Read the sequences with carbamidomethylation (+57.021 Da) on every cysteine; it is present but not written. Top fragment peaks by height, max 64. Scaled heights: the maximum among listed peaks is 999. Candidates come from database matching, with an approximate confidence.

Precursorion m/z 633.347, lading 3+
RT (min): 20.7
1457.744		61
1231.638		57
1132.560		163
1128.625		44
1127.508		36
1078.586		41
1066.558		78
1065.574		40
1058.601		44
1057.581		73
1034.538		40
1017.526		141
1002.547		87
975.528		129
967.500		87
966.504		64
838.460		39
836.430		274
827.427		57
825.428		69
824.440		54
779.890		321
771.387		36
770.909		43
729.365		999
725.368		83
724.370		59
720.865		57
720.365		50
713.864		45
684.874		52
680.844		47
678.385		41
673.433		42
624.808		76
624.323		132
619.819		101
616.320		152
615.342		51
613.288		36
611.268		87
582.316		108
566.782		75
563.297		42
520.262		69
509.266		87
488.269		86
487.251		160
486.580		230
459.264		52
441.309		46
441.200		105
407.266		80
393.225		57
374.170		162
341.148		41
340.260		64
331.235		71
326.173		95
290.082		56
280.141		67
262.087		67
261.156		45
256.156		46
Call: LIITPEVN[Deamidated]GEQRTDLAK
Chance of being right: 99%
Mods: deamidation on N8
Calculated mass: 1897.0157 Da
Backbone bonds with an ion: 8 of 16
Observed mass: 1897.019 Da
Assignments:
m/z 326.17: int. PEV
m/z 331.24: y3
m/z 340.26: b3
m/z 441.20: int. PEVN[Deamidated]
m/z 441.31: b4
m/z 509.27: y9++
m/z 520.26: y14+++
m/z 566.78: y10++
m/z 616.32: y11++
m/z 680.84: y12++
m/z 720.37: y13-H2O++
m/z 720.87: y13-NH3++
m/z 729.37: y13++
m/z 771.39: y14-NH3++
m/z 779.89: y14++
m/z 827.43: y15-H2O++
m/z 836.43: y15++
m/z 1017.53: y9
m/z 1132.56: y10
m/z 1231.64: y11
m/z 1457.74: y13

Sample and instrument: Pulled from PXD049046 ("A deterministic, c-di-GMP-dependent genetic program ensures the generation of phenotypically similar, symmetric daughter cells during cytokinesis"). The sample is from Myxococcus xanthus. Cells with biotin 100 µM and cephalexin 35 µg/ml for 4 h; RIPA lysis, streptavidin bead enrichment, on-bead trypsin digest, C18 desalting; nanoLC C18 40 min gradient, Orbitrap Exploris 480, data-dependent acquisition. Conditions of this sample: material: cells; treatment: biotin 100 µM and cephalexin 35 µg/ml; time: 4 h; medium: 1% CTT liquid medium; extract: streptavidin enrichment of biotinylated proteins, on-bead tryptic digest. Digestion protease: trypsin. The instrument was Orbitrap Exploris 480, and the fragmentation method was HCD.